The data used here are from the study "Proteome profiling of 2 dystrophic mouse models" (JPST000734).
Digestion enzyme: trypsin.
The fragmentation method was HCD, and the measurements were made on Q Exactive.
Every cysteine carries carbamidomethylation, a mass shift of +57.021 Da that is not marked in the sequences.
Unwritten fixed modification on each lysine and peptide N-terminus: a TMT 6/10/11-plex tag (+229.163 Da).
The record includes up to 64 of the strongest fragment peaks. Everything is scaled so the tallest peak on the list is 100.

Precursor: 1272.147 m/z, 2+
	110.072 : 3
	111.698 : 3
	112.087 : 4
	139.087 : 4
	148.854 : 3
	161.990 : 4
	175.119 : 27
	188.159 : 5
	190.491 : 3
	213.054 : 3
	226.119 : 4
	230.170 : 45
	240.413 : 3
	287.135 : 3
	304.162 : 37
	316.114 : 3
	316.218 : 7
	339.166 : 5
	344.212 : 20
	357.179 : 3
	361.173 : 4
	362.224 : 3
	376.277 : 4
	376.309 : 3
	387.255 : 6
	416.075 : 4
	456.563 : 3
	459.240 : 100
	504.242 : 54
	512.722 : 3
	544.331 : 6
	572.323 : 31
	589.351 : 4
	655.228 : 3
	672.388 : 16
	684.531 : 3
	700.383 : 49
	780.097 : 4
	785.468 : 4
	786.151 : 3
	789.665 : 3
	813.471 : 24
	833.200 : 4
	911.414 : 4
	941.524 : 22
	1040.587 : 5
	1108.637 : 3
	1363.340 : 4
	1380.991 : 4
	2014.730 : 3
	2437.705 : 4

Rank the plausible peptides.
{"NDLQLQVQAESENLLDAEER": "99%"}

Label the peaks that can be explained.
Imm-R-NH3 112.09, y1 175.12, intact tag 230.17, y2-NH3 287.14, y2 304.16, DAE internal 316.11, a1 316.22, b1 344.21, DLQ internal 357.18, b2 459.24, y4 504.24, a3 544.33, b3 572.32, a4 672.39, b4 700.38, a5 785.47, b5 813.47, b6 941.52, b7 1040.59